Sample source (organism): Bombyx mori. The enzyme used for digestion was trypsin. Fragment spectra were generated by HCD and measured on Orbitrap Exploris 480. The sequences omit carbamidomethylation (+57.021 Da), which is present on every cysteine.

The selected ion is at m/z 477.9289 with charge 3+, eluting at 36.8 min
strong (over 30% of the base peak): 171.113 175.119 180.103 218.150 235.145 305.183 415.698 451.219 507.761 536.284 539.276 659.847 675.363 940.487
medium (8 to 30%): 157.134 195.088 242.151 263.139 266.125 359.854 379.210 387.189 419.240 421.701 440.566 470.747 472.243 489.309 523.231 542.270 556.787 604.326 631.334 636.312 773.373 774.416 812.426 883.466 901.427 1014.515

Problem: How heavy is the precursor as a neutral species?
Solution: 1430.765 Da, calculated as (m/z − 1.00728) × 3.

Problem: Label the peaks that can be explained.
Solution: y(2) (218.15), y(3) (305.18), y(5) (489.31), y(6) (604.33), y(7) (675.36), y(8) (812.43), y(9) (883.47), y(10) (940.49), y(10)++ (470.75), y(11)++ (539.28), y(13)++ (631.33), y(14)++ (659.85), b(2) (171.11), b(3) (242.15), b(8)++ (379.21), b(10)++ (472.24), b(11) (1014.52), b(11)++ (507.76), int HG (195.09), int HGA (266.13), int DAIS (387.19)

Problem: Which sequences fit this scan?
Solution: LGAIHGAHADAISAK
Posterior probability: 0.99

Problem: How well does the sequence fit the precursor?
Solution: The expected m/z is 477.9283, making the error +1.3 ppm.